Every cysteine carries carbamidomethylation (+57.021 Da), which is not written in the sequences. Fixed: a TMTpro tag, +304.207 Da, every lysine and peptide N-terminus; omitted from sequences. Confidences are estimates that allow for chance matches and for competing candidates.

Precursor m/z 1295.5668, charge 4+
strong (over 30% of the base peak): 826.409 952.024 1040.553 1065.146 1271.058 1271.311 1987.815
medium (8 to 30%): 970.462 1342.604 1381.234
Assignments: 1040.553 (y10), 952.024 (y15^2), 826.409 (b5), 970.462 (b7), 1342.604 (b10), 1987.815 (b15), 1271.058 (precursor-H3PO4^4), 1271.311 (precursor-H3PO4^4+i)
Peptide matches:
- MAGFDGSAWDEEEEEPPDHQY[+79.9663]Y[+79.9663]NDFPGKEPPLGGVVDMR [uncertain, 60%]

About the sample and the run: The sample under study is from Homo sapiens. Recorded for this sample: strain: Cuto28 (ROS1 fusion lung adenocarcinoma cell line); material: cells. Cleavage enzyme: trypsin. Data were collected on Q Exactive.